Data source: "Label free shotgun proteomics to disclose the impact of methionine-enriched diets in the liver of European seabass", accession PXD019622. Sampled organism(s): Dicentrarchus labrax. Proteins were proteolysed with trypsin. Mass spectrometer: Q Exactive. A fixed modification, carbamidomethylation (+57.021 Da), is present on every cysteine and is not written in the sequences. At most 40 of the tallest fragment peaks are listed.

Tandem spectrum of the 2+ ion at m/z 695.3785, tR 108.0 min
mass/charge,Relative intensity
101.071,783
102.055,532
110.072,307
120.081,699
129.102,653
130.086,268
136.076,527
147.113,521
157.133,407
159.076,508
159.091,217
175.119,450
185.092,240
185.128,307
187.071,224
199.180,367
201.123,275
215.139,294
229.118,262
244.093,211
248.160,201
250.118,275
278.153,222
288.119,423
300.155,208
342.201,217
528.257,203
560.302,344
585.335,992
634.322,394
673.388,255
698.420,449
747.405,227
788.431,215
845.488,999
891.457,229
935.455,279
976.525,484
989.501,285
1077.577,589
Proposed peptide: LAQTMFLPLAER (99%)
Elemental formula: C63H104N16O17S
Theoretical neutral mass: 1388.7486 Da
Error: -4.4 ppm
Matched intensity: 43%
Protein match: N-alpha-acetyltransferase 25, NatB auxiliary subunit (naa25, A0A8P4KFQ0)
Position in protein: 180-191
Precursor neutral mass: 1388.742 Da
Assignments:
m/z 101.07: imm. Q
m/z 102.06: imm. E
m/z 120.08: imm. F
m/z 157.13: a2
m/z 175.12: y1
m/z 185.13: b2
m/z 585.34: y5
m/z 698.42: y6
m/z 845.49: y7
m/z 976.53: y8
m/z 1077.58: y9